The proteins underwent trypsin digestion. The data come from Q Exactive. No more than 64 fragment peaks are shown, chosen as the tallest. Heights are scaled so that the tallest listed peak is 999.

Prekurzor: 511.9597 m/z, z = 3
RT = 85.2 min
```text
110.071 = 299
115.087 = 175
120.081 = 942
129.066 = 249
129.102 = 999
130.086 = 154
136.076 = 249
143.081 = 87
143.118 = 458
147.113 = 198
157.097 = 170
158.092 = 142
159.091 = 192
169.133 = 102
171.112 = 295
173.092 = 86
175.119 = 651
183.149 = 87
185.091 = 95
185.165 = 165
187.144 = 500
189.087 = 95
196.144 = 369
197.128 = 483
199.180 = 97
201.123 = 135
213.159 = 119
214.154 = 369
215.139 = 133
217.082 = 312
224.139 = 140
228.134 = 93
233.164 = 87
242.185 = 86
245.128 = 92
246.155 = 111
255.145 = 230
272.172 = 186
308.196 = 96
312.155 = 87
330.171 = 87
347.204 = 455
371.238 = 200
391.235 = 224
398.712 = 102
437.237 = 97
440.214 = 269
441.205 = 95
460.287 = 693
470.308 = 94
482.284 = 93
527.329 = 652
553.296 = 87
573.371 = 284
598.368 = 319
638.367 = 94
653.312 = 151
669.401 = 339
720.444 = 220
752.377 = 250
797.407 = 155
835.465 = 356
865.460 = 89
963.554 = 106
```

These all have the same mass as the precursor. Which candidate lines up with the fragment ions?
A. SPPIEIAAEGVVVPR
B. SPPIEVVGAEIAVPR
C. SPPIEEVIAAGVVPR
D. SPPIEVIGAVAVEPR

Select C (SPPIEEVIAAGVVPR). Per candidate, the matched b and y ions number 5 for A, 4 for B, 11 for C and 4 for D.

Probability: 99%
Fragment annotation: [(157.097, "a2"), (158.092, "y1-NH3"), (175.119, "y1"), (185.091, "b2"), (228.134, "int AGV"), (255.145, "y2-NH3"), (272.172, "y2"), (308.196, "int PPI"), (371.238, "y3"), (437.237, "int PPIE"), (470.308, "y4"), (527.329, "y5"), (598.368, "y6"), (653.312, "b6"), (669.401, "y7"), (752.377, "b7"), (865.460, "b8")]